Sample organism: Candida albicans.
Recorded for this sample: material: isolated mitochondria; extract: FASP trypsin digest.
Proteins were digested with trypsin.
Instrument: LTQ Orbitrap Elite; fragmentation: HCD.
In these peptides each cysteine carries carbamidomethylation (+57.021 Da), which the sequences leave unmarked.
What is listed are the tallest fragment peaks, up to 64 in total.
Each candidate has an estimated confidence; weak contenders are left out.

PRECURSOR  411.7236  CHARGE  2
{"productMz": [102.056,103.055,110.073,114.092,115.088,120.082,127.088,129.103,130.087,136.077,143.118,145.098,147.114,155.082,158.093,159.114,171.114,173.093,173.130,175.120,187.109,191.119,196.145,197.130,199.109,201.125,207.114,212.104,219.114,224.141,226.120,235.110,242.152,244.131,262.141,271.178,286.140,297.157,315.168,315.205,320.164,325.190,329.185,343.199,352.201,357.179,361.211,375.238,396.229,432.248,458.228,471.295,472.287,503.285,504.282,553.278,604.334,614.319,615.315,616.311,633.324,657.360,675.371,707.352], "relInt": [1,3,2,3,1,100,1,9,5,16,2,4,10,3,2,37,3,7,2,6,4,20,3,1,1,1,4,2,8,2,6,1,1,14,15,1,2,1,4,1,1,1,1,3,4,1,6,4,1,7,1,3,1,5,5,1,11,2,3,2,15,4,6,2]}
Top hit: FATAAVDK
Confidence: almost certain
Elemental formula: C37H59N9O12
Calculated monoisotopic mass: 821.4283 Da
Cleavages seen: 7 of 7
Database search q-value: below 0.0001
Measured neutral mass: 821.433 Da
Interpreted peaks: immonium F 120.08, y1-H2O 129.10, y1-NH3 130.09, internal AV-CO 143.12, internal AT-CO 145.10, y1 147.11, internal AT-H2O 155.08, internal AV 171.11, internal AT 173.09, a2 191.12, b2 219.11, internal AAV 242.15, y2-H2O 244.13, y2 262.14, internal AVD 286.14, internal ATAA 315.17, b3 320.16, y7-H2O²⁺ 329.19, y3-H2O 343.20, internal AAVD 357.18, y3 361.21, y4 432.25, y5 503.29, y6 604.33, y7-H2O 657.36, y7 675.37